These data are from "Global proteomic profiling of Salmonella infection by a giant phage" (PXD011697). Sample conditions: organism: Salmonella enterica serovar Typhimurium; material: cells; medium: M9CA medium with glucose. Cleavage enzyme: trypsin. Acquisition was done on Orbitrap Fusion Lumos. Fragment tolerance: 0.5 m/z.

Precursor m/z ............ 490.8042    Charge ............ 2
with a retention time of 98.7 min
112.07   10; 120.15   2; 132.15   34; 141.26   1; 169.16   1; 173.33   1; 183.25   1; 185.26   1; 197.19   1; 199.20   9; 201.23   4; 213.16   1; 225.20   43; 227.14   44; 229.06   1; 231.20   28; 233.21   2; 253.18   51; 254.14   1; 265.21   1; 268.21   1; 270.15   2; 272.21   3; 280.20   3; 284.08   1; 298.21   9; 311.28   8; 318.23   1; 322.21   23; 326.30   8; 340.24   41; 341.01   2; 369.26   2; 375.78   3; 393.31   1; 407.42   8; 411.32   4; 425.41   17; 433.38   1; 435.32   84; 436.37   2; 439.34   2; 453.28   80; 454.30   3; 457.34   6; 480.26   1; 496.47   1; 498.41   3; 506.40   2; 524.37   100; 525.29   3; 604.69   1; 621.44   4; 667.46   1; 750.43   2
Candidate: (+26)-IISLAPEVL
Est. probability: 90%
Modifications: an acetaldehyde adduct on the N-terminus; Theoretical neutral mass: 979.5954 Da; Precursor error: -1.6 ppm; Order taken from the database: I1-I2
Identified fragments:
132.15 → y1
231.20 → y2
457.34 → y4
253.18 → b2
340.24 → b3
453.28 → b4
524.37 → b5
621.44 → b6
322.21 → b3-H2O
435.32 → b4-H2O
112.07 → a1
225.20 → a2
436.37 → b4-H2O 13C
454.30 → b4 13C
525.29 → b5 13C